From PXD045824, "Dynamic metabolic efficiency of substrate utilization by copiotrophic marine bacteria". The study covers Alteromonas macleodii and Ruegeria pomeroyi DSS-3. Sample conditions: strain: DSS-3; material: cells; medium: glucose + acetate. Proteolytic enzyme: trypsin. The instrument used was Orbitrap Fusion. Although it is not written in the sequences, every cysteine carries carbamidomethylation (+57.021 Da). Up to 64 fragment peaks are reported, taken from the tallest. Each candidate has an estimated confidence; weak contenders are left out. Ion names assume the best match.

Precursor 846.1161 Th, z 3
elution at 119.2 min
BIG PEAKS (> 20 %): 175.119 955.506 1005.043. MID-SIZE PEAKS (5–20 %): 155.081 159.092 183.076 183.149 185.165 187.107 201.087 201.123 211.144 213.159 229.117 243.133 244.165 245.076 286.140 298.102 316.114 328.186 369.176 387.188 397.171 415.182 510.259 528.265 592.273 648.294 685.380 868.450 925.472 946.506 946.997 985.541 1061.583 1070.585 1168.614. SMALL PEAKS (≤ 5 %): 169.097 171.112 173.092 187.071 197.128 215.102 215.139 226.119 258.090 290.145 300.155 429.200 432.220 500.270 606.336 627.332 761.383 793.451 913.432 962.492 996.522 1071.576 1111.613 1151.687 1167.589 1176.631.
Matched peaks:
  175.12 y1 +R
  432.22 y4 +AGE
  985.54 y10
  685.38 y13^2+ +RID
  955.51 y18^2+
  1005.04 y19^2+ +V
  1061.58 y20^2+ +L
  201.09 b2 +EA
  316.11 b3 +D
  415.18 b4 +V
  528.27 b5 +L
  627.33 b6 +V
  1167.59 b11
  946.51 y18-18^2+
  947.00 y18-17^2+
  996.52 y19-17^2+
  183.08 b2-18
  298.10 b3-18
  397.17 b4-18
  510.26 b5-18
  173.09 a2
  387.19 a4
  500.27 a5
  171.11 int(GL)
  185.17 int(VL-28)
  187.07 int(AD)
  187.11 int(DV-28)
  197.13 int(VP)
  201.12 int(ID-28)
  213.16 int(VL)
  215.10 int(DV)
  215.14 int(TL)
  229.12 int(ID)
  286.14 int(ADV)
  300.16 int(IDA)
  328.19 int(DVL)
Rank 1: EADVLVPTLNDRIDAGLLAQAGER 0.90
Theoretical neutral mass: 2535.3293 Da
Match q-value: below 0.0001
Observed mass: 2535.326 Da
Residues whose order the peaks leave open: E1-A2, P7-D11, R12-D14, A15-Q20, A21-E23